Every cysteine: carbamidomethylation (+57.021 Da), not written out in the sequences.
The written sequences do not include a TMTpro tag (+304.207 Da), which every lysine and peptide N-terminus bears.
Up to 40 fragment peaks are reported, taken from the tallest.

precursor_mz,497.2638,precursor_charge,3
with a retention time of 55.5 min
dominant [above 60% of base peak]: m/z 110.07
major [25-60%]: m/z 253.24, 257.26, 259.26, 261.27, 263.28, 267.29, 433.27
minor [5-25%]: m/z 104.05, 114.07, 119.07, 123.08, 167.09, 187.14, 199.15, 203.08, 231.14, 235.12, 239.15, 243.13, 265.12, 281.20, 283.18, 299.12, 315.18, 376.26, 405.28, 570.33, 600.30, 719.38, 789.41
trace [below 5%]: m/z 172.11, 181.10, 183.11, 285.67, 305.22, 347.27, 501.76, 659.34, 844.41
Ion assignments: 789.41 y7 | 433.27 b2 +AG | 285.67 b3^2 +H | 600.30 y5-17 | 104.05 imm. M | 110.07 imm. H | 305.22 cleaved tag
Suggested sequence: AGHMATLEEAR, fairly high, 90%
Modified residues: only the fixed ones
Backbone bonds with an ion: 3 of 10
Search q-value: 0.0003
Order not fixed by the main ion series: A1-G2, A5-R11

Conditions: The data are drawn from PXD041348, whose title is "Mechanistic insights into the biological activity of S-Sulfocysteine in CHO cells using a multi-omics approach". organism=Cricetulus griseus. Conditions of this sample: run type: fraction series; strain: CHO-K1 GS; material: cells; extract: tryptic peptides, high pH reversed-phase fraction; fraction: fraction 1. Digestion of the proteins employed trypsin. Instrument = timsTOF Pro.